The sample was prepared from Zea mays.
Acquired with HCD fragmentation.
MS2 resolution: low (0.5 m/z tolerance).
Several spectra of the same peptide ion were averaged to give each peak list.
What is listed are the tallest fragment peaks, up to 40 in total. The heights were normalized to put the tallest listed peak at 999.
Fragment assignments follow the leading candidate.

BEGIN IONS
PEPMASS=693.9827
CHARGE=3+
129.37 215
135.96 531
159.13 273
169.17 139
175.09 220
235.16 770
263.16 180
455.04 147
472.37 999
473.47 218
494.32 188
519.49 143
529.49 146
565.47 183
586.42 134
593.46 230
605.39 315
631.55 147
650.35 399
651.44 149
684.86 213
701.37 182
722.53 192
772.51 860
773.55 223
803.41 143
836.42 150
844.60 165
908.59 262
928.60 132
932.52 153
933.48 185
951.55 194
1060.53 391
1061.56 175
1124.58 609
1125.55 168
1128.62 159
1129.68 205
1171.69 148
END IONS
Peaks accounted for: y(1) +R = 175.09 | y(4) +PSL = 472.37 | y(6) +ND = 701.37 | y(7) +A = 772.51 | y(9) +GV = 928.60 | y(11) +SN = 1129.68 | y(11)^2 = 565.47 | b(6) = 650.35 | b(7) +W = 836.42 | b(8) +D = 951.55 | b(11)^2 +SNG = 605.39 | b(8)-18 = 933.48 | b(16)-18^2 = 844.60 | b(5) or b(9)^2 = 519.49 | imm. W = 159.13 | y(4) M+1 = 473.47 | b(6) M+1 = 651.44 | y(7) M+1 = 773.55
Putative IDs: {"RM[Oxidation]SAGMWDSNGVANDPSLR": "fair", "RMSAGM[Oxidation]WDSNGVANDPSLR": "speculative"}